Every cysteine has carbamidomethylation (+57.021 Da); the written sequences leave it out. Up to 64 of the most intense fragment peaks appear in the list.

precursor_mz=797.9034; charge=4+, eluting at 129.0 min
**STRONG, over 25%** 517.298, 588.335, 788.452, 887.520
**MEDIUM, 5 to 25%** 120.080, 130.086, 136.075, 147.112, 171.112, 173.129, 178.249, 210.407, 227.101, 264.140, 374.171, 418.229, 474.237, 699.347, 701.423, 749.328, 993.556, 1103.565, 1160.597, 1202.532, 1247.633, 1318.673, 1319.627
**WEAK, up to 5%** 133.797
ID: GAYTVYGSEETPEFLLLASGSEVSLAVEAAK
Estimated confidence: 90%
Modified residues: none | Molecular formula: C143H222N32O50 | Calculated mass: 3187.5813 Da | Mass error: +1.0 ppm | Share of listed intensity explained: 75% | Bonds covered: 10 of 30 | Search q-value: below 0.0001 | Organism: Staphylococcus aureus | Measured neutral mass: 3187.584 Da | Stretches of unproven order: G1-L17, G20-E22, E28-A30
Annotated peaks: 788.452 -> y(8)+, 887.520 -> y(9)+, 588.335 -> y(6)+, 517.298 -> y(5)+, 1318.673 -> y(14)+, 136.075 -> imm Y, 474.237 -> b(5)-H2O+, 1160.597 -> y(12)+, 701.423 -> y(7)+, 120.080 -> imm F, 1247.633 -> y(13)+, 374.171 -> internal PEF, 418.229 -> y(4)+, 227.101 -> internal PE, 171.112 -> internal AV, 130.086 -> y(1)-NH3+, 147.112 -> y(1)+

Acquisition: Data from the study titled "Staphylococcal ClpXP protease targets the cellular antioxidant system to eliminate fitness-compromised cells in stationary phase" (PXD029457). The sample under study is from Staphylococcus aureus. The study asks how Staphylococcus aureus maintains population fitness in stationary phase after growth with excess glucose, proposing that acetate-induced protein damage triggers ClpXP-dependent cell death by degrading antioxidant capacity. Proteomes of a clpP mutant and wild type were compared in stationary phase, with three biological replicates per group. Proteins were digested with trypsin. MS/MS acquired on Orbitrap Fusion Lumos.